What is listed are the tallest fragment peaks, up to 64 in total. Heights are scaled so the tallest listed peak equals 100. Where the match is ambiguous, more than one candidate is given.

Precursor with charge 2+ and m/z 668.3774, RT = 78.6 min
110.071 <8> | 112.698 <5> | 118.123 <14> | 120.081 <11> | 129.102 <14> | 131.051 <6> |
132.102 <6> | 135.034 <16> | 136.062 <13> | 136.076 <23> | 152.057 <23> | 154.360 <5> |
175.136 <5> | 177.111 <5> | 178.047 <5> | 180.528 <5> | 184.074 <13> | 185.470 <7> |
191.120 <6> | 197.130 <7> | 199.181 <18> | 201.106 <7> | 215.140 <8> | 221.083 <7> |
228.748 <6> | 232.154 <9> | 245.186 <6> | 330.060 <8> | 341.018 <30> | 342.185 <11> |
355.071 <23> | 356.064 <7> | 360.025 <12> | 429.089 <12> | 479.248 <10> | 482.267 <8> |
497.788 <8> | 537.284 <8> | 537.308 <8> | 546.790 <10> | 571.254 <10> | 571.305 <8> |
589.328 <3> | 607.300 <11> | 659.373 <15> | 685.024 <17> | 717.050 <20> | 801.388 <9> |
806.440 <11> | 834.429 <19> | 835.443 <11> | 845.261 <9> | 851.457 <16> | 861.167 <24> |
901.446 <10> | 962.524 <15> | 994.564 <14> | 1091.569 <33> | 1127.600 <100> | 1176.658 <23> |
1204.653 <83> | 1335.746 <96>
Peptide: MPIHQNLKELL [0.99]
Modified residues: none; Calculated monoisotopic mass: 1334.7380 Da; Intensity explained: 40%; Cleavages seen: 7 of 10; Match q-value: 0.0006; Precursor neutral mass: 1334.740 Da; Residues the ladder does not order: M1-I3, N6-L7
Explained peaks: y1 (132.102) | y2 (245.186) | y8 (994.564) | y8++ (497.788) | b3 (342.185) | b4 (479.248) | b5 (607.300) | b7 (834.429) | b8 (962.524) | b9 (1091.569) | b10 (1204.653) | b9-H2O++ (537.284) | a2 (201.106) | a7 (806.440) | a10 (1176.658) | p-H2O++ (659.373) | p (1335.746) | imm(H) (110.071)

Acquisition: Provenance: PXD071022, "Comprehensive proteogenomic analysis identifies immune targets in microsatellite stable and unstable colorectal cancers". Derived from Homo sapiens. Sample conditions: material: primary tumor tissue (rectum); clinical group: rectum adenocarcinoma; extract: HLA class I peptides (W6/32 immunoprecipitation). Was there a digestion step? No, the peptides were measured without protease treatment. The instrument in this experiment was Orbitrap Ascend.